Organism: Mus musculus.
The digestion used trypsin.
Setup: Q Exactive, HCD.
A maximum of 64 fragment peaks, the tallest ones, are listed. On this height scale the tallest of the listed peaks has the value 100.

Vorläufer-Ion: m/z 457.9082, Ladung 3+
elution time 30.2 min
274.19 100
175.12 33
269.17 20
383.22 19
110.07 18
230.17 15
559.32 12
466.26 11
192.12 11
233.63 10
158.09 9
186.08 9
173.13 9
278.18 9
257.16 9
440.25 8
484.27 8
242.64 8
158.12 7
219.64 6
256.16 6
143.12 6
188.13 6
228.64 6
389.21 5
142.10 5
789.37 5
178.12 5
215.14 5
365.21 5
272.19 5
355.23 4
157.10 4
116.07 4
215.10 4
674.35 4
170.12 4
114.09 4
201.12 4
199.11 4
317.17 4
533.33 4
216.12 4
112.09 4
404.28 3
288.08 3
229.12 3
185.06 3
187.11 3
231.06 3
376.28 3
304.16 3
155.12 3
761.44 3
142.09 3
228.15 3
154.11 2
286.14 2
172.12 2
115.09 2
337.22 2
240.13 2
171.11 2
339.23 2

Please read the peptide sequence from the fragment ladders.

Neutral precursor mass: 1370.703 Da, from m/z 457.9082 at charge 3+.

y ions in order from the C-terminus, measured from water plus a proton (19.018):
y1 175.12: +156.10 = R
y2 274.19: +99.07 = V
y3 389.21: +115.02 = D
y5 559.32: +170.11 = a gap that fits A + V, or G + L/I (order open)
y6 674.35: +115.03 = D
y7 789.37: +115.02 = D
Gap from the last y ion to MH+: 582.34 = a gap (residues unknown)

b series | from N-terminus | start H+ (1.007):
b1 383.22: +382.21 = H(+15.99) with the terminal +229.16
b2 484.27: +101.05 = T

From b 484.27, y 789.37 and the neutral mass: 99.08 = V

Partial sequence: (+229.16)-H(+15.99)TVDD[170.11]DVR.

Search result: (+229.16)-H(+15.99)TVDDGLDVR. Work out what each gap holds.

GL weighs 170.106, for the gap of 170.11.
Calculated mass 1370.699 Da; observed 1370.703 Da.

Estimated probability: 0.90
Fragment matches: immonium H at 110.07, immonium R-NH3 at 112.09, internal-GL-CO at 143.12, y1-NH3+ at 158.09, internal-GL at 171.11, internal-TV-CO at 173.13, y1+ at 175.12, internal-VD-CO at 187.11, b1++ at 192.12, internal-TV at 201.12, internal-VD at 215.10, internal-LD at 229.12, intact tag at 230.17, internal-DD at 231.06, b2-H2O++ at 233.63, b2++ at 242.64, y2-NH3+ at 257.16, y2+ at 274.19, internal-DGL at 286.14, internal-DDG at 288.08, a1+ at 355.23, b1+ at 383.22, y3+ at 389.21, b2-H2O+ at 466.26, b2+ at 484.27, y5+ at 559.32, y6+ at 674.35, y7+ at 789.37